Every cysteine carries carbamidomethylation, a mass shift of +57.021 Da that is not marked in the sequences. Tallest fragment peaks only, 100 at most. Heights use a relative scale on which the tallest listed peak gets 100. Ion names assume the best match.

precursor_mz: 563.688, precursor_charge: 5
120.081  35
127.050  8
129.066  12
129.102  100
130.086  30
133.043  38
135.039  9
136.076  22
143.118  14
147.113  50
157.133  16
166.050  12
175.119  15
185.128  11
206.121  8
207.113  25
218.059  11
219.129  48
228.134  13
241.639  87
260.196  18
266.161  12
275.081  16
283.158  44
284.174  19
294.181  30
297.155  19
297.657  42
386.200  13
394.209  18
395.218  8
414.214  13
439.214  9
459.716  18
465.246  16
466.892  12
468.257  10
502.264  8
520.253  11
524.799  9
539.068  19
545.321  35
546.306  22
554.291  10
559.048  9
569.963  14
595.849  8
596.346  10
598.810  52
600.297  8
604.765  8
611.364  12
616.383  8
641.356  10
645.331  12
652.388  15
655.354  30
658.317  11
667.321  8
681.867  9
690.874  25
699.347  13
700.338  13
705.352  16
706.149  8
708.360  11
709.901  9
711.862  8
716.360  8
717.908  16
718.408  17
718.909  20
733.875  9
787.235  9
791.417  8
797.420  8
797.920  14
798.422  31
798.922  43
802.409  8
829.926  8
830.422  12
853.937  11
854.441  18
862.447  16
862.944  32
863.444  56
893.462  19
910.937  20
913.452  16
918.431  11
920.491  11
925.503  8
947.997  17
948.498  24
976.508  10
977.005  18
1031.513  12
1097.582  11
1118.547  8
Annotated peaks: none made
Assignment: unassigned
Neutral mass: 2813.404 Da

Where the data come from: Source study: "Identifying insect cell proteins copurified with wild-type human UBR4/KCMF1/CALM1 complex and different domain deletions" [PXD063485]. Organism(s): Trichoplusia ni. Conditions of this sample: strain: High Five cells; material: purified recombinant human UBR4/KCMF1/CALM1 complex with copurified insect proteins; extract: HisTrap affinity and size-exclusion purification. enzyme=trypsin. Instrument: Orbitrap Exploris 480 (fragmentation by HCD).